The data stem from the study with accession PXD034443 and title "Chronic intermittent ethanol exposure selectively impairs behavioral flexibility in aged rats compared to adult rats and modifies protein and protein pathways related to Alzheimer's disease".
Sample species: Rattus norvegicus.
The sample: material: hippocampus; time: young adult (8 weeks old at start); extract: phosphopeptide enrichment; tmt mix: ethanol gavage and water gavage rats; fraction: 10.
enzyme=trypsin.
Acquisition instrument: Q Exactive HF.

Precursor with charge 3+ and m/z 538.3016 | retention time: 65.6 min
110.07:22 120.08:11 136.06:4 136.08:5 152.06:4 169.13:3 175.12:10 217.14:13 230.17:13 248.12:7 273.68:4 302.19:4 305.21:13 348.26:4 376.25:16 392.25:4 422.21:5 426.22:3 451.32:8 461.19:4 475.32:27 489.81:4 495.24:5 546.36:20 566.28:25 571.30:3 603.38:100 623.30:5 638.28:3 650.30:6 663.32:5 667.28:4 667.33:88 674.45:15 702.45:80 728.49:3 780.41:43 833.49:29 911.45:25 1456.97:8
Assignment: [TMTpro]-AVAGVMITAS[Dehydrated]HNR
Confidence in the match: very likely, 90%
Monoisotopic mass: 1611.8840 Da | Share of listed intensity explained: 82% | Backbone bonds with an ion: 11 of 12 | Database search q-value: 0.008 | Organism: Rattus norvegicus | Precursor neutral mass: 1611.883 Da
Peak assignments:
110.07	Imm-H
175.12	y1
248.12	y4²⁺
305.21	cleaved tag
348.26	a1
376.25	b1
426.22	y3
475.32	b2
495.24	y4
546.36	b3
566.28	y5
603.38	b4
650.30	y6-NH3
667.33	y6
674.45	a5
702.45	b5
780.41	y7
833.49	b6
911.45	y8